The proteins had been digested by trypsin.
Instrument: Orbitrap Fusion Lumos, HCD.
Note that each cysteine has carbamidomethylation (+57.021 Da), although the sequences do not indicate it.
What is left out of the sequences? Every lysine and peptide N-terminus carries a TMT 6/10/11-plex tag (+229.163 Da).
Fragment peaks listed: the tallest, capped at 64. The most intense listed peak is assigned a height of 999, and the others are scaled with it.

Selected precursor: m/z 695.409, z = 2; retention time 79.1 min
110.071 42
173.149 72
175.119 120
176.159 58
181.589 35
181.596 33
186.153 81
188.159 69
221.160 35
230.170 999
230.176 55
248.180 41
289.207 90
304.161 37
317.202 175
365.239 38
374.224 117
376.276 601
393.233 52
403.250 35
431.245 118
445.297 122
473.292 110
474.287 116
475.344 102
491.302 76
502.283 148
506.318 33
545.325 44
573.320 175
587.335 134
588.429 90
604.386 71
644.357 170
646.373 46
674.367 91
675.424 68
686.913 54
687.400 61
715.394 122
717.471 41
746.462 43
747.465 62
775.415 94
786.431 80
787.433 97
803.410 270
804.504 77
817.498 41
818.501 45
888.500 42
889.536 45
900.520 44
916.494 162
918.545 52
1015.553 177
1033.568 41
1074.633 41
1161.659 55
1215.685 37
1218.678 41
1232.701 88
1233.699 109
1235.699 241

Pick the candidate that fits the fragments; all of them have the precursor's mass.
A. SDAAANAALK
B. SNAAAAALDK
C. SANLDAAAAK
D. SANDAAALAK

B: SNAAAAALDK. The counts of b and y ions that match are 2 for A, 13 for B, 3 for C and 3 for D.

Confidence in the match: firm, 99%
Matched peaks:
376.276: y1
491.302: y2
604.386: y3
675.424: y4
746.462: y5
817.498: y6
317.202: b1
431.245: b2
502.283: b3
573.320: b4
644.357: b5
715.394: b6
786.431: b7
473.292: y2-H2O
289.207: a1
403.250: a2
474.287: a3
545.325: a4
687.400: a6
230.170: tag ion
Further peaks fit a co-eluting peptide: SGVNSELVK/2 at m/z 695.92, with b2 374.224, y2 475.344, b4 587.335, y3 588.429, b5 674.367, y4 717.471, b6 803.410, y5 804.504, b7 916.494, y6 918.545, y8 1074.633